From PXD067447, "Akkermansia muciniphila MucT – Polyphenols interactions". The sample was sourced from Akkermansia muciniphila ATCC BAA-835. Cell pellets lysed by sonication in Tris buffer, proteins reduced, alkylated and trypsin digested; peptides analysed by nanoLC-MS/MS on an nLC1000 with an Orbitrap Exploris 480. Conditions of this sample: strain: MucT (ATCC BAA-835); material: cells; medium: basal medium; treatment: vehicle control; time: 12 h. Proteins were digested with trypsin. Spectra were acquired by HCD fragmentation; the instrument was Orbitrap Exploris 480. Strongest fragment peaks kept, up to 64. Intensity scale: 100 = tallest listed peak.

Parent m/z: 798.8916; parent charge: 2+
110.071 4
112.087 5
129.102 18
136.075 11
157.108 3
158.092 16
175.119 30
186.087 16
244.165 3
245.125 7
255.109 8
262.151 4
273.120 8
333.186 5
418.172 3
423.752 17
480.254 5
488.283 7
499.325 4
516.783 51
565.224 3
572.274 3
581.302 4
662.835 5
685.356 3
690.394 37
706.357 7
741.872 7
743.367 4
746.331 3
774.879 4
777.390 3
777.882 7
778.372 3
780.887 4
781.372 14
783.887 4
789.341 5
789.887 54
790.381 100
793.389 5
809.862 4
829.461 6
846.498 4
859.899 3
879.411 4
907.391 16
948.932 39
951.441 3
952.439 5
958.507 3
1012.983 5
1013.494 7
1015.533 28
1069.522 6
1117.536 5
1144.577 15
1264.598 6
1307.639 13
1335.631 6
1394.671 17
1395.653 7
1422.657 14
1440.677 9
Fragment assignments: y1 = 175.119 | y2 = 262.151 | y3 = 333.186 | y4 = 480.254 | y6 = 690.394 | y7 = 846.498 | y7(2+) = 423.752 | y9(2+) = 516.783 | y10(2+) = 581.302 | y11(2+) = 662.835 | y12(2+) = 706.357 | y13(2+) = 741.872 | b2 = 186.087 | b3 = 273.120 | b5 = 565.224 | b8 = 907.391 | b10 = 1117.536 | b11 = 1264.598 | b12 = 1335.631 | b13 = 1422.657 | y1-18 = 157.108 | y7-17 = 829.461 | y8-17 = 958.507 | y9-17 = 1015.533 | y10-17 = 1144.577 | y11-17 = 1307.639 | y12-17 = 1394.671 | b3-18 = 255.109 | b4-18 = 418.172 | a2 = 158.092 | a3 = 245.125 | parent-18(2+) = 789.887 | parent-17(2+) = 790.381 | R-17 immonium = 112.087 | Y immonium = 136.075
Ranking:
- NASYEGERPLFASR [firm]
PTMs: none
Formula: C69H105N21O23
Precursor error: -0.4 ppm
Share of listed intensity explained: 74%
Bonds covered: 11 of 13
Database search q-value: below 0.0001
Species: Akkermansia muciniphila
Observed mass: 1595.769 Da
Residues whose order the peaks leave open: G6-E7, P9-L10